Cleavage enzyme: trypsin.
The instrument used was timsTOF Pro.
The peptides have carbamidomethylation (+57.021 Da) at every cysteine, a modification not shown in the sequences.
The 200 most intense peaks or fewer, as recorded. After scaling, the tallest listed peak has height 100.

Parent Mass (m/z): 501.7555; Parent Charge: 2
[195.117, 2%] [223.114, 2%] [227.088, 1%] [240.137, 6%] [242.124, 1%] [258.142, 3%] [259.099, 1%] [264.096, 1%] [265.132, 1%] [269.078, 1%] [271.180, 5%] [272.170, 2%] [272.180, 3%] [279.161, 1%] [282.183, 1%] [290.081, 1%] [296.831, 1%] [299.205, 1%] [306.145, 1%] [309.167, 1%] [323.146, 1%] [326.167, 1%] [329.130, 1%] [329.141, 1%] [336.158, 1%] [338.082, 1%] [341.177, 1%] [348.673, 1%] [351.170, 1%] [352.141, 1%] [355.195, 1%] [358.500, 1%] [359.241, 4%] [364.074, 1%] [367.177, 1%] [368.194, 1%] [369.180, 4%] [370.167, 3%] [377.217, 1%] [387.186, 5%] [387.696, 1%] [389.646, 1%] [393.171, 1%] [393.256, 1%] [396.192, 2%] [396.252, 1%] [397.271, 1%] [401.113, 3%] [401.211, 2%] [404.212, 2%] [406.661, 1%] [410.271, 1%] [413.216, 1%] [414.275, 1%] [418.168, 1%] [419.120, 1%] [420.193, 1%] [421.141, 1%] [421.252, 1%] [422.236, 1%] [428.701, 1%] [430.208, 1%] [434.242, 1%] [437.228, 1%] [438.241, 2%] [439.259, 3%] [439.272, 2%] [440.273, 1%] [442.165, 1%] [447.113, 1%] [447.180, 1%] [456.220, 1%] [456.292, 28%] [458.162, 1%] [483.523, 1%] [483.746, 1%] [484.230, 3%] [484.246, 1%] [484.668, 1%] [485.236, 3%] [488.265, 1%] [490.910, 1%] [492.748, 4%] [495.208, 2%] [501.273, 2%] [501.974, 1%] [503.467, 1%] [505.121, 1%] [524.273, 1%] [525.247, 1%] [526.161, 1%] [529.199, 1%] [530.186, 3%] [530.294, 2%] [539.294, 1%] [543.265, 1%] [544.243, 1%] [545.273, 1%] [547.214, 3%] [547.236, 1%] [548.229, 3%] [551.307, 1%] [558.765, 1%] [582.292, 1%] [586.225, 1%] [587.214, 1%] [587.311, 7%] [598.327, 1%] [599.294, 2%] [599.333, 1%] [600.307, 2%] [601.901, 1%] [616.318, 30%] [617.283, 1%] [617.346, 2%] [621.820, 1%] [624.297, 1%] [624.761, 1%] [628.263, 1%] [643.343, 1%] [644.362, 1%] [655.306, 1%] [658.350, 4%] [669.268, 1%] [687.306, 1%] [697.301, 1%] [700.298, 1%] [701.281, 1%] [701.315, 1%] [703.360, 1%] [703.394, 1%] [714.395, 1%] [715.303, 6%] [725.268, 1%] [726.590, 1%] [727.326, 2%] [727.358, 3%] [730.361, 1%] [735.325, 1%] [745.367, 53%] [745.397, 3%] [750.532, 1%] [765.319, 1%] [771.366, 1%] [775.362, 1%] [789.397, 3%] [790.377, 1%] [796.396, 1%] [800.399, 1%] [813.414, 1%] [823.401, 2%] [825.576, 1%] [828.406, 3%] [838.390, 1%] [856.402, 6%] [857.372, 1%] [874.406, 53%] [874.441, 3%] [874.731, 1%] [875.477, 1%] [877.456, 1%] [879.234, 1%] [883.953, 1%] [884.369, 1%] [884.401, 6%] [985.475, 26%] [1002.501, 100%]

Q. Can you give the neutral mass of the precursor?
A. 1001.496 Da, found by subtracting 1.00728 from the m/z and multiplying the difference by 2.

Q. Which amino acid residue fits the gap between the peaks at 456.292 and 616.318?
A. With a residue mass of 160.031, cysteine (C) with carbamidomethylation matches the gap of 160.026.

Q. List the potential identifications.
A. {"KEECPAIR": 0.99}

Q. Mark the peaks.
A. {"240.137": "b2-H2O", "258.142": "b2", "271.180": "y2-NH3", "282.183": "internal-PAI", "290.081": "internal-EC", "329.130": "internal-CPA", "359.241": "y3", "369.180": "b3-H2O", "370.167": "b3-NH3", "387.186": "b3", "401.113": "internal-EEC-H2O", "419.120": "internal-EEC", "428.701": "y7-H2O 2+", "439.272": "y4-NH3", "456.292": "y4", "492.748": "p-H2O 2+", "529.199": "b4-H2O", "530.186": "b4-NH3", "547.214": "b4", "599.294": "y5-NH3", "616.318": "y5", "697.301": "b6-H2O", "715.303": "b6", "727.358": "y6-H2O", "745.367": "y6", "800.399": "a7", "828.406": "b7", "856.402": "y7-H2O", "857.372": "y7-NH3", "874.406": "y7", "1002.501": "p"}